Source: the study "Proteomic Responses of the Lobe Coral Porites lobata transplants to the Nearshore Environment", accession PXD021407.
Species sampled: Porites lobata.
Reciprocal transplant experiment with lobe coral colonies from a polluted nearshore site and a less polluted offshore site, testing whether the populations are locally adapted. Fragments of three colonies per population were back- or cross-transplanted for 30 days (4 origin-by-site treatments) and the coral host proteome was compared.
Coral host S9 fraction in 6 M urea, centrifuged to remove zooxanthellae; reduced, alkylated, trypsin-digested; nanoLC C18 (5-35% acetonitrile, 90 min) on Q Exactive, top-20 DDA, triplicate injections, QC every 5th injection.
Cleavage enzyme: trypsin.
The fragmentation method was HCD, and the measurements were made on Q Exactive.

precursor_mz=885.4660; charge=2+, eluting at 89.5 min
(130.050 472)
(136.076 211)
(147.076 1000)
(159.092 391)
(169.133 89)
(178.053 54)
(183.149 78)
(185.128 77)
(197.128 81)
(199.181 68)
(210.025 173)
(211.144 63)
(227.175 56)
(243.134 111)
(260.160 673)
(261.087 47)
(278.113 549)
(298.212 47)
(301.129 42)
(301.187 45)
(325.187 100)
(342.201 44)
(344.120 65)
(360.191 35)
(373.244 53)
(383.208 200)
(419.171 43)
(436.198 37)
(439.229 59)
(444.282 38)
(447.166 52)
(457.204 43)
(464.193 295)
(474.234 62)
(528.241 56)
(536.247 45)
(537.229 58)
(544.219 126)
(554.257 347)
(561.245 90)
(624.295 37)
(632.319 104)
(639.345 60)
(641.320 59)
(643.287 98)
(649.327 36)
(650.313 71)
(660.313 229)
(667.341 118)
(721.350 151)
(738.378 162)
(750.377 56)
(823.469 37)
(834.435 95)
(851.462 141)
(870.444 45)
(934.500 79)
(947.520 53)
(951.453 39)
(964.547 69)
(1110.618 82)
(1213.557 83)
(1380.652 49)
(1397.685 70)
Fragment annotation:
* 147.076 = y1
* 260.160 = y2
* 278.113 = b2
* 130.050 = y1-NH3
* 159.092 = immonium W
* 554.257 = internal PINND
* 464.193 = b3
* 660.313 = b5
* 136.076 = immonium Y
* 383.208 = internal WPV
* 544.219 = b4-NH3
* 667.341 = internal PINNDI
* 243.134 = y2-NH3
* 632.319 = a5
* 325.187 = internal PIN
* 643.287 = b5-NH3
* 561.245 = b4
* 169.133 = internal PV-CO
* 1213.557 = b10
* 1110.618 = y10
* 197.128 = internal PV
* 183.149 = internal PI-CO
* 185.128 = internal IA
* 1397.685 = b12
* 199.181 = internal LL-CO
* 344.120 = internal NND
* 211.144 = internal PI
* 439.229 = internal PINN
* 227.175 = internal LL
* 373.244 = y3
* 447.166 = b3-NH3
* 1380.652 = b12-NH3
* 298.212 = internal IAL
* 261.087 = b2-NH3
* 870.444 = b7
* 457.204 = internal INND
* 301.129 = internal NW
* 444.282 = y4
* 436.198 = a3
Possible identities:
1. YNWPVPINNDIALLQ	0.99
Formula: C83H124N20O23 | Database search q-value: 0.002 | Protein's organism: Porites lobata | Measured neutral mass: 1768.917 Da | Termini: one end was not made by the enzyme | Order not fixed by the main ion series: Y1-N2, P6-I7, N8-D10